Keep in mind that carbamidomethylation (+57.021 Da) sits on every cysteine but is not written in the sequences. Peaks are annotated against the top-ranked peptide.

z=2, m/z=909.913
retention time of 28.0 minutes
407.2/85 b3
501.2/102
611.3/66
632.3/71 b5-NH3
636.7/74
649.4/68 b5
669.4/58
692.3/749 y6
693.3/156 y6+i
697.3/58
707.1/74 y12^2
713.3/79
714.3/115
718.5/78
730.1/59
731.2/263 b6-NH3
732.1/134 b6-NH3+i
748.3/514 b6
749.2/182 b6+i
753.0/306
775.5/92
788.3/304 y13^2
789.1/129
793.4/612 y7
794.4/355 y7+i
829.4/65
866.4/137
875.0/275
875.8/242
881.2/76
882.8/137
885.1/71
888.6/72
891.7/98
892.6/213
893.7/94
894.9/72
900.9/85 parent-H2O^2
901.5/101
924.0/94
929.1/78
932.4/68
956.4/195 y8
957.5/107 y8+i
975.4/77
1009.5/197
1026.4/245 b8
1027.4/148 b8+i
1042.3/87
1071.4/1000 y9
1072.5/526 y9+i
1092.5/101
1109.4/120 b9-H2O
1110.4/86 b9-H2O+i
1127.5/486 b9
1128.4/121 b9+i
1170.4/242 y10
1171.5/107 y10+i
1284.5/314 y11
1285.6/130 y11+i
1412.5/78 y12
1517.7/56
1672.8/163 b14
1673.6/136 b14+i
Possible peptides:
- DQYQNVDYTPYEGVK, confident
Molecular formula: C81H115N19O29

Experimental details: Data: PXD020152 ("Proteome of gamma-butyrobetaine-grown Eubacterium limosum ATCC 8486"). Derived from Eubacterium limosum. The sample: strain: ATCC 8486; genome: CP019962.1; material: cells; treatment: gamma-butyrobetaine as growth substrate; dose: 50 mM; medium: defined anaerobic low salt medium. Peptides were produced with trypsin as the protease. MS/MS acquired on Orbitrap Fusion. Fragment m/z values are accurate only to about 0.5.